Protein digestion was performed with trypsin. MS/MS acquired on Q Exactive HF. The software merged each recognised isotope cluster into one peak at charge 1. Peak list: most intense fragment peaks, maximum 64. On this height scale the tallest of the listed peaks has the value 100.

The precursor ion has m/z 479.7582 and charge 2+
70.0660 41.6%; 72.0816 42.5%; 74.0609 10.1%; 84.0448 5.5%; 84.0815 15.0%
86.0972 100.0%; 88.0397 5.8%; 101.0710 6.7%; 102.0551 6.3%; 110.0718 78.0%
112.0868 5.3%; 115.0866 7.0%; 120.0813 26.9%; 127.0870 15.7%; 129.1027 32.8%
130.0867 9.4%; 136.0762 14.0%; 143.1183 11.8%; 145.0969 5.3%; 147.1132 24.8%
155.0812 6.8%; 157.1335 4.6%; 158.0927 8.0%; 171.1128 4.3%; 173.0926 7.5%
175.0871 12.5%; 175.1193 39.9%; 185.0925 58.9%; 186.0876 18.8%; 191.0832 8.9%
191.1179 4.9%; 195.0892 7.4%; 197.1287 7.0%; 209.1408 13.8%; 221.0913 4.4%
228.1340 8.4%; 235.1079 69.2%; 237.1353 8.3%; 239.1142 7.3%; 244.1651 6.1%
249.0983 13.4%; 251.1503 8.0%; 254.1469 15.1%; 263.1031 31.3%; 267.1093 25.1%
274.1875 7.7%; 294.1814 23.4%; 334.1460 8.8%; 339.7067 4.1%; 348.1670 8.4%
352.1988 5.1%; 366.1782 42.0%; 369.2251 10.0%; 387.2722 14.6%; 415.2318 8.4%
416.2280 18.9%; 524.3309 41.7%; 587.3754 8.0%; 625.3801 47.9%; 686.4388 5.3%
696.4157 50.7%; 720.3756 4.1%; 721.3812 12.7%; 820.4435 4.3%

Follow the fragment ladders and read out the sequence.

Precursor m/z 479.7582, charge 2+, neutral mass 957.502 Da.

y series, read from the C-terminus, beginning at water plus a proton (19.018):
y1 175.1193: +156.1015 = R
y2 274.1875: +99.0682 = V
y3 387.2722: +113.0847 = L/I
y4 524.3309: +137.0587 = H
y5 625.3801: +101.0492 = T
y6 696.4157: +71.0356 = A
Subtract the last y ion from the whole peptide (MH+): 262.09 = tentatively D + F, or M + M, order unknown

Partial sequence: <262.09>ATHLVR. L is written for L/I.

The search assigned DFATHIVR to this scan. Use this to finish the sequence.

Gap 262.09 -> DF (262.095)
Total: 957.503 Da calculated, 957.502 Da from the precursor.

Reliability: secure
Fragment matches:
mz,ion
86.0972,Imm-L/I
110.0718,Imm-H
235.1079,a2
696.4157,y6
625.3801,y5
72.0816,Imm-V
524.3309,y4
175.1193,y1
263.1031,b2
120.0813,Imm-F
387.2722,y3
74.0609,Imm-T
158.0927,y1-NH3
251.1503,internal HI
274.1875,y2
173.0926,internal AT
239.1142,internal TH
155.0812,internal AT-H2O
88.0397,a1
112.0868,Imm-R-NH3
145.0969,internal AT-CO
352.1988,internal THI
339.7067,y6-H2O^2